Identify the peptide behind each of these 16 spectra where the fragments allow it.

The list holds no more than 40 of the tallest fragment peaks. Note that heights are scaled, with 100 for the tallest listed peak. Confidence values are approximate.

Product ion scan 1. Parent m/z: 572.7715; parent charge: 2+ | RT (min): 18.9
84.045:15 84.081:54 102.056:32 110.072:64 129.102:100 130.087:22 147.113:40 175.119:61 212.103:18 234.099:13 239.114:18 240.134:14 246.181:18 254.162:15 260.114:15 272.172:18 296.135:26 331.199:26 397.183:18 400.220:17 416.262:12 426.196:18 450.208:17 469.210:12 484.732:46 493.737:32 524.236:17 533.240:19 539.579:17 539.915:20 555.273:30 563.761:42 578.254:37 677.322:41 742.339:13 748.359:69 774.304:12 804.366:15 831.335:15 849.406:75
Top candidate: GTHTAVSSNDR [near certain]
Chemical formula: C44H73N17O19
Neutral mass: 1143.528 Da
Stretches of unproven order: G1-T2, S7-D10
Ion assignments:
84.045 15 ?
84.081 54 ?
102.056 32 ?
110.072 64 immonium H
129.102 100 ?
130.087 22 ?
147.113 40 ?
175.119 61 y1
212.103 18 ?
234.099 13 ?
239.114 18 internal TH
240.134 14 ?
246.181 18 ?
254.162 15 ?
260.114 15 ?
272.172 18 ?
296.135 26 b3
331.199 26 ?
397.183 18 b4
400.220 17 ?
416.262 12 ?
426.196 18 ?
450.208 17 b5-H2O
469.210 12 ?
484.732 46 y9-H2O²⁺
493.737 32 y9²⁺
524.236 17 ?
533.240 19 ?
539.579 17 ?
539.915 20 ?
555.273 30 ?
563.761 42 precursor-H2O²⁺
578.254 37 y5
677.322 41 y6
742.339 13 ?
748.359 69 y7
774.304 12 ?
804.366 15 ?
831.335 15 ?
849.406 75 y8

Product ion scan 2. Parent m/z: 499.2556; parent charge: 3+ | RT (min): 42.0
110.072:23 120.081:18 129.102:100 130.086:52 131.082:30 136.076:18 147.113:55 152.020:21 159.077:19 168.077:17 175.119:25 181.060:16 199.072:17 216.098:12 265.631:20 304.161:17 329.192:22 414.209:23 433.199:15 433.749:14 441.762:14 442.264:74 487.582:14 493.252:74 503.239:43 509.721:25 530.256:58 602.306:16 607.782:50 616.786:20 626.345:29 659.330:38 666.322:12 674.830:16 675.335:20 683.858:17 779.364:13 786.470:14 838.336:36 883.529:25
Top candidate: EDSQRPDAHLTVK [very likely]
Chemical formula: C62H102N20O23
Neutral mass: 1494.745 Da
Stretches of unproven order: S3-V12
Ion assignments:
110.072 23 immonium H
120.081 18 ?
129.102 100 y1-H2O
130.086 52 y1-NH3
131.082 30 ?
136.076 18 ?
147.113 55 y1
152.020 21 ?
159.077 19 ?
168.077 17 ?
175.119 25 ?
181.060 16 ?
199.072 17 ?
216.098 12 ?
265.631 20 ?
304.161 17 ?
329.192 22 ?
414.209 23 ?
433.199 15 ?
433.749 14 ?
441.762 14 ?
442.264 74 ?
487.582 14 ?
493.252 74 precursor-H2O³⁺
503.239 43 ?
509.721 25 b9-H2O²⁺
530.256 58 ?
602.306 16 ?
607.782 50 ?
616.786 20 b11-H2O²⁺
626.345 29 y11²⁺
659.330 38 ?
666.322 12 b12-H2O²⁺
674.830 16 ?
675.335 20 b12²⁺
683.858 17 y12²⁺
779.364 13 ?
786.470 14 ?
838.336 36 ?
883.529 25 ?

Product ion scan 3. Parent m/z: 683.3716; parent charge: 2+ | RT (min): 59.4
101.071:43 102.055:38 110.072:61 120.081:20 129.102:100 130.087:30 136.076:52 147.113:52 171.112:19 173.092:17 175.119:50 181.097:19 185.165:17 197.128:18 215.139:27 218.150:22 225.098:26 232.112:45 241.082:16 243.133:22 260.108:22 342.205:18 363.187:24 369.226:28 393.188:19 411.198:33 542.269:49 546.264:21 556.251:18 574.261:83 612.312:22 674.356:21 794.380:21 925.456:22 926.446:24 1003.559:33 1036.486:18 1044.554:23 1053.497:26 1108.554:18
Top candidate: RYILGSVVDSEK [toss-up]
Neutral mass: 1364.729 Da
Ion assignments:
101.071 43 ?
102.055 38 immonium E
110.072 61 ?
120.081 20 ?
129.102 100 y1-H2O
130.087 30 y1-NH3
136.076 52 immonium Y
147.113 52 y1
171.112 19 ?
173.092 17 ?
175.119 50 ?
181.097 19 ?
185.165 17 ?
197.128 18 ?
215.139 27 ?
218.150 22 ?
225.098 26 ?
232.112 45 ?
241.082 16 ?
243.133 22 ?
260.108 22 ?
342.205 18 ?
363.187 24 y3
369.226 28 ?
393.188 19 ?
411.198 33 ?
542.269 49 ?
546.264 21 ?
556.251 18 ?
574.261 83 ?
612.312 22 ?
674.356 21 precursor-H2O²⁺
794.380 21 ?
925.456 22 ?
926.446 24 ?
1003.559 33 b9
1036.486 18 ?
1044.554 23 ?
1053.497 26 ?
1108.554 18 ?

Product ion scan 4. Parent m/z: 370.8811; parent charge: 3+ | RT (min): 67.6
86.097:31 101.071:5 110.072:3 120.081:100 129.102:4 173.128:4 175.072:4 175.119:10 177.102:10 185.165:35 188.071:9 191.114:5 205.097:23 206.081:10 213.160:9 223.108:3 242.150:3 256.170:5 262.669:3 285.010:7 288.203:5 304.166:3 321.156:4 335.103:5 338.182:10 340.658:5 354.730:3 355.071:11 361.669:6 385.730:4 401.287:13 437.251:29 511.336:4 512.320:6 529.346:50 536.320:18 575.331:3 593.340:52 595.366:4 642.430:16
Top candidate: DSTVLAHVLR [very likely]
Chemical formula: C48H83N15O15
Neutral mass: 1109.621 Da
Stretches of unproven order: D1-V4, H7-V8
Ion assignments:
86.097 31 immonium L/I
101.071 5 ?
110.072 3 immonium H
120.081 100 ?
129.102 4 ?
173.128 4 ?
175.072 4 a2
175.119 10 y1
177.102 10 ?
185.165 35 ?
188.071 9 ?
191.114 5 ?
205.097 23 ?
206.081 10 ?
213.160 9 ?
223.108 3 ?
242.150 3 ?
256.170 5 ?
262.669 3 y4²⁺
285.010 7 ?
288.203 5 y2
304.166 3 ?
321.156 4 ?
335.103 5 ?
338.182 10 ?
340.658 5 ?
354.730 3 y6²⁺
355.071 11 ?
361.669 6 ?
385.730 4 ?
401.287 13 ?
437.251 29 ?
511.336 4 ?
512.320 6 ?
529.346 50 ?
536.320 18 ?
575.331 3 ?
593.340 52 ?
595.366 4 y5
642.430 16 ?

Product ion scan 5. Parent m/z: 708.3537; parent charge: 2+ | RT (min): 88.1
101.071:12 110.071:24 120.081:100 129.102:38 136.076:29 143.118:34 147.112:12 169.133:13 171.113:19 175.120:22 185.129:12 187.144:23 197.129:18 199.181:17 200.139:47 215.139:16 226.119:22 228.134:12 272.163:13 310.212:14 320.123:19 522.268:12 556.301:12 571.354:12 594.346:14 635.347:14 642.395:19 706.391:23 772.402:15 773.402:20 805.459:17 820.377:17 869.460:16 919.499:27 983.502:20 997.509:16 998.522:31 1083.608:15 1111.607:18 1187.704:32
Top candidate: GDFLNYALSLM(+15.99)R [near certain]
Chemical formula: C63H98N16O19S
Neutral mass: 1414.693 Da
Stretches of unproven order: G1-F3, S9-M11
Ion assignments:
101.071 12 ?
110.071 24 ?
120.081 100 immonium F
129.102 38 ?
136.076 29 immonium Y
143.118 34 ?
147.112 12 ?
169.133 13 ?
171.113 19 ?
175.120 22 y1
185.129 12 ?
187.144 23 ?
197.129 18 ?
199.181 17 ?
200.139 47 ?
215.139 16 ?
226.119 22 ?
228.134 12 ?
272.163 13 ?
310.212 14 ?
320.123 19 b3
522.268 12 y4
556.301 12 ?
571.354 12 y5-CH4SO
594.346 14 ?
635.347 14 y5
642.395 19 y6-CH4SO
706.391 23 y6
772.402 15 ?
773.402 20 ?
805.459 17 y7-CH4SO
820.377 17 ?
869.460 16 y7
919.499 27 y8-CH4SO
983.502 20 y8
997.509 16 ?
998.522 31 ?
1083.608 15 ?
1111.607 18 ?
1187.704 32 ?

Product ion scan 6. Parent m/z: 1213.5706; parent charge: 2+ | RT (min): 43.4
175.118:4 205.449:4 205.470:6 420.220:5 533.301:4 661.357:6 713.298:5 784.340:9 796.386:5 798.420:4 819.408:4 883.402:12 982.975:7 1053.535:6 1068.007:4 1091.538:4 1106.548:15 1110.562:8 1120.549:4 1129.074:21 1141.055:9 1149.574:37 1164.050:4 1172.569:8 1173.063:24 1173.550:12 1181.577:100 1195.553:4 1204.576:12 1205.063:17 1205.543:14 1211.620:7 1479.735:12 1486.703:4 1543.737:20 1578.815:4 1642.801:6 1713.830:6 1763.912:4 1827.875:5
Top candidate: NISM(+15.99)HNAVGGAM(+15.99)TGPGTHQLSSAR [near certain]
Chemical formula: C97H160N34O35S2
Neutral mass: 2425.127 Da
Stretches of unproven order: N1-M4, G10-M12, P15-T17, S21-A23
Ion assignments:
175.118 4 y1
205.449 4 ?
205.470 6 ?
420.220 5 y4
533.301 4 y5
661.357 6 y6
713.298 5 b6
784.340 9 b7
796.386 5 ?
798.420 4 y7
819.408 4 b8-CH4SO
883.402 12 b8
982.975 7 y20²⁺
1053.535 6 y10
1068.007 4 ?
1091.538 4 ?
1106.548 15 ?
1110.562 8 y11
1120.549 4 ?
1129.074 21 ?
1141.055 9 ?
1149.574 37 ?
1164.050 4 ?
1172.569 8 ?
1173.063 24 ?
1173.550 12 ?
1181.577 100 ?
1195.553 4 ?
1204.576 12 precursor-H2O²⁺
1205.063 17 precursor-NH3²⁺
1205.543 14 ?
1211.620 7 y12
1479.735 12 y16-CH4SO
1486.703 4 y15
1543.737 20 y16
1578.815 4 ?
1642.801 6 y17
1713.830 6 y18
1763.912 4 ?
1827.875 5 y19

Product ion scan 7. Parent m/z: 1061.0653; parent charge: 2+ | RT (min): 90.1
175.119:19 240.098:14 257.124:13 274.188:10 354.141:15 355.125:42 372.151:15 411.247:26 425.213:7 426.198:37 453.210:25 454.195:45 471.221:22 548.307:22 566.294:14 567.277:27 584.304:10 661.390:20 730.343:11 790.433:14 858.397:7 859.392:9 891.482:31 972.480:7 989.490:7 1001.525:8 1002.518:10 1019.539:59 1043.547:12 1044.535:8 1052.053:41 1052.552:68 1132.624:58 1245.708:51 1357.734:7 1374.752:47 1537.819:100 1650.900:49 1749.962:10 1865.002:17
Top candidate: QQDVIYELIQTELHHVR [near certain]
Chemical formula: C94H149N27O29
Neutral mass: 2120.116 Da
Stretches of unproven order: none
Ion assignments:
175.119 19 y1
240.098 14 b2-NH3
257.124 13 b2
274.188 10 y2
354.141 15 b3-H2O
355.125 42 b3-NH3
372.151 15 b3
411.247 26 y3
425.213 7 ?
426.198 37 ?
453.210 25 b4-H2O
454.195 45 b4-NH3
471.221 22 b4
548.307 22 y4
566.294 14 b5-H2O
567.277 27 b5-NH3
584.304 10 b5
661.390 20 y5
730.343 11 b6-NH3
790.433 14 y6
858.397 7 b7-H2O
859.392 9 b7-NH3
891.482 31 y7
972.480 7 ?
989.490 7 b8
1001.525 8 y8-H2O
1002.518 10 y8-NH3
1019.539 59 y8
1043.547 12 ?
1044.535 8 ?
1052.053 41 precursor-H2O²⁺
1052.552 68 precursor-NH3²⁺
1132.624 58 y9
1245.708 51 y10
1357.734 7 y11-NH3
1374.752 47 y11
1537.819 100 y12
1650.900 49 y13
1749.962 10 y14
1865.002 17 y15

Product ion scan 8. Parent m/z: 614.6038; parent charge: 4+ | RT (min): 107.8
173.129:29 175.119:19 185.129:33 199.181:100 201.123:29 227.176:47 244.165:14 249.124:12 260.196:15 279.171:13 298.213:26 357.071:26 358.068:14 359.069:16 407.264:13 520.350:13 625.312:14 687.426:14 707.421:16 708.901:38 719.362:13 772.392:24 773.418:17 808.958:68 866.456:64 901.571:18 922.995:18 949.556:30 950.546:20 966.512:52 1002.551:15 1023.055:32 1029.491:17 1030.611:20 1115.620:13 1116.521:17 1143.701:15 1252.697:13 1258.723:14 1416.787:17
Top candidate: LLALLSLGEVGHHIDLSGQLELK [near certain]
Chemical formula: C111H187N29O33
Neutral mass: 2454.386 Da
Stretches of unproven order: G8-E9, V10-H12, D15-E21, L22-K23
Ion assignments:
173.129 29 internal LS-CO
175.119 19 ?
185.129 33 internal LA
199.181 100 a2
201.123 29 internal LS
227.176 47 b2
244.165 14 ?
249.124 12 ?
260.196 15 y2
279.171 13 ?
298.213 26 b3
357.071 26 ?
358.068 14 ?
359.069 16 ?
407.264 13 ?
520.350 13 ?
625.312 14 ?
687.426 14 ?
707.421 16 ?
708.901 38 ?
719.362 13 ?
772.392 24 ?
773.418 17 y14²⁺
808.958 68 ?
866.456 64 y16²⁺
901.571 18 ?
922.995 18 y17²⁺
949.556 30 ?
950.546 20 ?
966.512 52 y18²⁺
1002.551 15 y9
1023.055 32 y19²⁺
1029.491 17 ?
1030.611 20 ?
1115.620 13 y10
1116.521 17 ?
1143.701 15 ?
1252.697 13 y11
1258.723 14 ?
1416.787 17 ?

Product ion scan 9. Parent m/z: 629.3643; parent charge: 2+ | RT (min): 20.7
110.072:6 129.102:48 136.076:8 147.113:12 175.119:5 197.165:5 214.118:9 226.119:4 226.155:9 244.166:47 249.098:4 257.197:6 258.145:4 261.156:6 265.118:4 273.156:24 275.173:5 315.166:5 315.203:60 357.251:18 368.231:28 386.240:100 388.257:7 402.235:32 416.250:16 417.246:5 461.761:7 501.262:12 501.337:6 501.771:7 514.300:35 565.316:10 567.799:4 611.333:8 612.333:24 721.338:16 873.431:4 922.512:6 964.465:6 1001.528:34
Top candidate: KKPTEEEIRK [very likely]
Chemical formula: C54H96N16O18
Neutral mass: 1256.714 Da
Stretches of unproven order: P3-R9
Ion assignments:
110.072 6 ?
129.102 48 y1-H2O
136.076 8 ?
147.113 12 y1
175.119 5 ?
197.165 5 ?
214.118 9 ?
226.119 4 ?
226.155 9 ?
244.166 47 ?
249.098 4 ?
257.197 6 b2
258.145 4 ?
261.156 6 ?
265.118 4 ?
273.156 24 ?
275.173 5 ?
315.166 5 ?
315.203 60 ?
357.251 18 ?
368.231 28 ?
386.240 100 ?
388.257 7 ?
402.235 32 ?
416.250 16 ?
417.246 5 ?
461.761 7 ?
501.262 12 y8²⁺
501.337 6 ?
501.771 7 ?
514.300 35 ?
565.316 10 y9²⁺
567.799 4 ?
611.333 8 ?
612.333 24 ?
721.338 16 ?
873.431 4 ?
922.512 6 ?
964.465 6 ?
1001.528 34 y8

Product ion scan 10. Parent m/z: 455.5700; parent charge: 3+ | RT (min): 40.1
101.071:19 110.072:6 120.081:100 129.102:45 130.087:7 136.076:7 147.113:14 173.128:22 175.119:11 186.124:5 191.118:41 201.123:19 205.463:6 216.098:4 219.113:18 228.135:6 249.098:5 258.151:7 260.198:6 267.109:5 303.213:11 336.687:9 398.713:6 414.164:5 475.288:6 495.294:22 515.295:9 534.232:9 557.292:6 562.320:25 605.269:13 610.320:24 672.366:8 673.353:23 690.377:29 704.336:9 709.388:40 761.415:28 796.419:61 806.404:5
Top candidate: EHLNIQDPDKR [likely]; TSESKNVGSTGVAK [long shot]
Neutral mass: 1363.688 Da
Ion assignments for the leading candidate:
101.071 19 immonium Q
110.072 6 immonium H
120.081 100 ?
129.102 45 ?
130.087 7 ?
136.076 7 ?
147.113 14 ?
173.128 22 ?
175.119 11 y1
186.124 5 ?
191.118 41 ?
201.123 19 ?
205.463 6 ?
216.098 4 ?
219.113 18 ?
228.135 6 ?
249.098 5 b2-H2O
258.151 7 y4²⁺
260.198 6 ?
267.109 5 b2
303.213 11 y2
336.687 9 ?
398.713 6 ?
414.164 5 ?
475.288 6 ?
495.294 22 ?
515.295 9 y4
534.232 9 ?
557.292 6 ?
562.320 25 ?
605.269 13 ?
610.320 24 ?
672.366 8 ?
673.353 23 ?
690.377 29 ?
704.336 9 ?
709.388 40 ?
761.415 28 ?
796.419 61 ?
806.404 5 ?

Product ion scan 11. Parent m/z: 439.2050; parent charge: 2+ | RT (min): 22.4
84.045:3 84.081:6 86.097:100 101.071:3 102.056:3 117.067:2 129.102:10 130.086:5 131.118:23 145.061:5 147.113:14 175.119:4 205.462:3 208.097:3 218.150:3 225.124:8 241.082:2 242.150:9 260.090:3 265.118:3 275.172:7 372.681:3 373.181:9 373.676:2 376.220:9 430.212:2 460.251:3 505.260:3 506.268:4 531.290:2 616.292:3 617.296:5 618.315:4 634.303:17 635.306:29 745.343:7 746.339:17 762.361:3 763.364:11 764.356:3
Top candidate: SGDSADVAR [very likely]
Chemical formula: C33H56N12O16
Neutral mass: 876.395 Da
Stretches of unproven order: S1-G2, D6-A8
Ion assignments:
84.045 3 ?
84.081 6 ?
86.097 100 ?
101.071 3 ?
102.056 3 ?
117.067 2 a2
129.102 10 ?
130.086 5 ?
131.118 23 ?
145.061 5 b2
147.113 14 ?
175.119 4 y1
205.462 3 ?
208.097 3 ?
218.150 3 ?
225.124 8 ?
241.082 2 ?
242.150 9 ?
260.090 3 b3
265.118 3 ?
275.172 7 ?
372.681 3 ?
373.181 9 ?
373.676 2 ?
376.220 9 ?
430.212 2 ?
460.251 3 y4
505.260 3 ?
506.268 4 ?
531.290 2 y5
616.292 3 ?
617.296 5 ?
618.315 4 y6
634.303 17 ?
635.306 29 ?
745.343 7 ?
746.339 17 ?
762.361 3 ?
763.364 11 ?
764.356 3 ?

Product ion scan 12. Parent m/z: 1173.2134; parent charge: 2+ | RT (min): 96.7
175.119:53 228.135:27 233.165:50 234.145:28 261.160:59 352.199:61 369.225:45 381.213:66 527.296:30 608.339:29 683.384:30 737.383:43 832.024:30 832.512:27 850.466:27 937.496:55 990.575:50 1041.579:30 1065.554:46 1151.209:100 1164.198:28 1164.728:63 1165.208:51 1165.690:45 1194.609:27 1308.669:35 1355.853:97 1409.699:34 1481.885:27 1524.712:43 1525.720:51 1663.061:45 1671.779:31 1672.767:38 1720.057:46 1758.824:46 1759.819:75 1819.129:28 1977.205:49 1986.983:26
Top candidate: IRQEVGPPLPPLLAPLIATPPR [very likely]
Chemical formula: C110H185N29O27
Neutral mass: 2344.412 Da
Stretches of unproven order: I1-E4, P7-L9, P10-A14, P15-T19
Ion assignments:
175.119 53 y1
228.135 27 ?
233.165 50 ?
234.145 28 ?
261.160 59 ?
352.199 61 y3-NH3
369.225 45 y3
381.213 66 ?
527.296 30 b4
608.339 29 ?
683.384 30 b6
737.383 43 ?
832.024 30 y16²⁺
832.512 27 ?
850.466 27 ?
937.496 55 ?
990.575 50 b9
1041.579 30 ?
1065.554 46 ?
1151.209 100 ?
1164.198 28 precursor-H2O²⁺
1164.728 63 ?
1165.208 51 ?
1165.690 45 ?
1194.609 27 ?
1308.669 35 ?
1355.853 97 y13
1409.699 34 ?
1481.885 27 b14
1524.712 43 ?
1525.720 51 ?
1663.061 45 y16
1671.779 31 ?
1672.767 38 ?
1720.057 46 y17
1758.824 46 ?
1759.819 75 ?
1819.129 28 y18
1977.205 49 b19
1986.983 26 ?

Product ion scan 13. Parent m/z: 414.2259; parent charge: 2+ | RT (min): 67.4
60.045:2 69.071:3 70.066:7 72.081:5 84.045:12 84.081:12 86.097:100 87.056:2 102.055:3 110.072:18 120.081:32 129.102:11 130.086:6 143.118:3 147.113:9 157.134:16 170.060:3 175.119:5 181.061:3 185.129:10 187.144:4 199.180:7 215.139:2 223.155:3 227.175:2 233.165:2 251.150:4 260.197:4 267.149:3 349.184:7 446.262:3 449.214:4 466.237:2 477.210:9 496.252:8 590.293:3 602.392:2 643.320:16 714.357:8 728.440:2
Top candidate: IAFFSSR [near certain]
Chemical formula: C39H58N10O10
Neutral mass: 826.437 Da
Stretches of unproven order: none
Ion assignments:
60.045 2 immonium S
69.071 3 ?
70.066 7 ?
72.081 5 ?
84.045 12 ?
84.081 12 ?
86.097 100 immonium L/I
87.056 2 ?
102.055 3 ?
110.072 18 ?
120.081 32 immonium F
129.102 11 ?
130.086 6 ?
143.118 3 ?
147.113 9 ?
157.134 16 a2
170.060 3 ?
175.119 5 y1
181.061 3 ?
185.129 10 b2
187.144 4 ?
199.180 7 ?
215.139 2 ?
223.155 3 ?
227.175 2 ?
233.165 2 ?
251.150 4 ?
260.197 4 ?
267.149 3 ?
349.184 7 y3
446.262 3 ?
449.214 4 ?
466.237 2 ?
477.210 9 ?
496.252 8 y4
590.293 3 ?
602.392 2 ?
643.320 16 y5
714.357 8 y6
728.440 2 ?

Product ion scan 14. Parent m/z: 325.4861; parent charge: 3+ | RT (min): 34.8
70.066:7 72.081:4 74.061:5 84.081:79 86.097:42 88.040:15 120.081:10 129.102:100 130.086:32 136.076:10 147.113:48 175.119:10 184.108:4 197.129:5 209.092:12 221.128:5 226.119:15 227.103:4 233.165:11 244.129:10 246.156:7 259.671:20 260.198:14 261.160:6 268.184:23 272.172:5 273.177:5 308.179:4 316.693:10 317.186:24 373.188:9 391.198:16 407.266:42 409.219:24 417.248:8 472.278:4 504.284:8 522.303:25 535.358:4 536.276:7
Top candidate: KDEDPENK [very likely]
Chemical formula: C39H63N11O18
Neutral mass: 973.436 Da
Stretches of unproven order: K1-D2, E3-E6
Ion assignments:
70.066 7 immonium P
72.081 4 ?
74.061 5 y1²⁺
84.081 79 immonium K-NH3
86.097 42 ?
88.040 15 immonium D
120.081 10 ?
129.102 100 y1-H2O
130.086 32 y1-NH3
136.076 10 ?
147.113 48 y1
175.119 10 ?
184.108 4 ?
197.129 5 ?
209.092 12 ?
221.128 5 ?
226.119 15 b2-H2O
227.103 4 b2-NH3
233.165 11 ?
244.129 10 b2
246.156 7 ?
259.671 20 ?
260.198 14 ?
261.160 6 y2
268.184 23 ?
272.172 5 ?
273.177 5 ?
308.179 4 ?
316.693 10 ?
317.186 24 ?
373.188 9 ?
391.198 16 ?
407.266 42 ?
409.219 24 ?
417.248 8 ?
472.278 4 ?
504.284 8 ?
522.303 25 ?
535.358 4 ?
536.276 7 ?

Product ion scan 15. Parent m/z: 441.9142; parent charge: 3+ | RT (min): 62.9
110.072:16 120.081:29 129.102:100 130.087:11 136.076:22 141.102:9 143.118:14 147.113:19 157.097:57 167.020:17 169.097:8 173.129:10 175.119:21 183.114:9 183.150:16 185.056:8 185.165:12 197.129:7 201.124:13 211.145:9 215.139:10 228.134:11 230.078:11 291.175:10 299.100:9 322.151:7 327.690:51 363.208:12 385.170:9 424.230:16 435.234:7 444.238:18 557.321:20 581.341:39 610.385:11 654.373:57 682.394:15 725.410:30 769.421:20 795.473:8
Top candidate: DNSLVLTPSHIK [very likely]
Chemical formula: C58H98N16O19
Neutral mass: 1322.721 Da
Stretches of unproven order: D1-N2, S3-V5, P8-I11
Ion assignments:
110.072 16 immonium H
120.081 29 ?
129.102 100 y1-H2O
130.087 11 y1-NH3
136.076 22 ?
141.102 9 ?
143.118 14 ?
147.113 19 y1
157.097 57 ?
167.020 17 ?
169.097 8 ?
173.129 10 ?
175.119 21 ?
183.114 9 ?
183.150 16 ?
185.056 8 ?
185.165 12 ?
197.129 7 ?
201.124 13 ?
211.145 9 ?
215.139 10 ?
228.134 11 ?
230.078 11 b2
291.175 10 y5²⁺
299.100 9 b3-H2O
322.151 7 ?
327.690 51 ?
363.208 12 ?
385.170 9 ?
424.230 16 ?
435.234 7 ?
444.238 18 ?
557.321 20 ?
581.341 39 y5
610.385 11 ?
654.373 57 ?
682.394 15 y6
725.410 30 ?
769.421 20 ?
795.473 8 y7

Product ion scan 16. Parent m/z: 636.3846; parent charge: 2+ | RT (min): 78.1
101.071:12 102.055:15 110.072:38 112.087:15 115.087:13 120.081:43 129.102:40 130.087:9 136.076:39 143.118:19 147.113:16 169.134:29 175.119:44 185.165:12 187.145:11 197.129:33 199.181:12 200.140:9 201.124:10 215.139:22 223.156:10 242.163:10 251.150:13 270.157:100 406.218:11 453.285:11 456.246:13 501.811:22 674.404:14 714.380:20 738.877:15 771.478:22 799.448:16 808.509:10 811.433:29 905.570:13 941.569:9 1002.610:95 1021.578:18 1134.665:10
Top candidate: (+42.01)-ARPPPLPGLVGR [near certain]
Chemical formula: C58H98N18O14
Neutral mass: 1270.755 Da
Stretches of unproven order: A1-R2, P5-L6, P7-L9, V10-G11
Ion assignments:
101.071 12 ?
102.055 15 ?
110.072 38 ?
112.087 15 immonium R-NH3
115.087 13 ?
120.081 43 ?
129.102 40 ?
130.087 9 ?
136.076 39 ?
143.118 19 ?
147.113 16 ?
169.134 29 ?
175.119 44 y1
185.165 12 ?
187.145 11 ?
197.129 33 ?
199.181 12 ?
200.140 9 ?
201.124 10 ?
215.139 22 ?
223.156 10 ?
242.163 10 a2
251.150 13 ?
270.157 100 b2
406.218 11 ?
453.285 11 y9²⁺
456.246 13 ?
501.811 22 y10²⁺
674.404 14 b6
714.380 20 ?
738.877 15 ?
771.478 22 ?
799.448 16 ?
808.509 10 y8
811.433 29 b8-NH3
905.570 13 y9
941.569 9 b9
1002.610 95 y10
1021.578 18 ?
1134.665 10 ?

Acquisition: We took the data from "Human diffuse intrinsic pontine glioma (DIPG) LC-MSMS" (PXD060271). The sample is from Homo sapiens. Sample details: material: cells; extract: anti-Flag immunoprecipitation. The peptides come from proteins digested with trypsin. Fragmentation was carried out by HCD, with Q Exactive HF as the instrument.